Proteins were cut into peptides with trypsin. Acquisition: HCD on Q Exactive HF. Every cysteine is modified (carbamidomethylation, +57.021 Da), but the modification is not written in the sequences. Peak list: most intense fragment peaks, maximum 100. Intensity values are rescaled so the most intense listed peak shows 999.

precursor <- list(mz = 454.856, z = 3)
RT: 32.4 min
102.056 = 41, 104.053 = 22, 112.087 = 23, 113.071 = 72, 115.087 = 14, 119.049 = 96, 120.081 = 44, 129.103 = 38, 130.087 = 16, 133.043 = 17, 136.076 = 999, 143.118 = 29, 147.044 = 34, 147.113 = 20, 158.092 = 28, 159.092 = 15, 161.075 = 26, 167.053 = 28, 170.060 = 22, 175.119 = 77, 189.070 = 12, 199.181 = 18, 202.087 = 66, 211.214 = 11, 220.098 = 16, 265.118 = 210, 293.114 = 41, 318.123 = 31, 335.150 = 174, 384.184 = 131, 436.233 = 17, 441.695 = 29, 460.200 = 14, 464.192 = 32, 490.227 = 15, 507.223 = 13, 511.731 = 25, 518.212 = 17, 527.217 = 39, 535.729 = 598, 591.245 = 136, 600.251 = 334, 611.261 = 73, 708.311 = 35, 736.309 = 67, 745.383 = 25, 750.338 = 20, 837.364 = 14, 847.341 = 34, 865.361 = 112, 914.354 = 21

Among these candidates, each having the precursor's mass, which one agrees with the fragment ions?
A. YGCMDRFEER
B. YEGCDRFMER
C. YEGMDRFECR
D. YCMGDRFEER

C fits best. Ion matches (b and y): 2 for A, 5 for B, 10 for C and 2 for D.

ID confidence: firm, 99%
Assignments: 136.076: Imm-Y, 535.729: y8 2+, 600.251: y9 2+, 265.118: a2, 335.150: y2, 591.245: y9-H2O 2+, 384.184: y5 2+, 865.361: y6-NH3, 175.119: y1, 611.261: y4, 120.081: Imm-F, 102.056: Imm-E, 293.114: b2, 527.217: y8-NH3 2+, 464.192: y3, 318.123: y2-NH3, 441.695: y6 2+, 158.092: y1-NH3, 161.075: int GM-CO, 112.087: Imm-R-NH3, 104.053: Imm-M, 750.338: y5-NH3, 133.043: Imm-C(cam), 460.200: int GMDR, 507.223: y7 2+, 189.070: int GM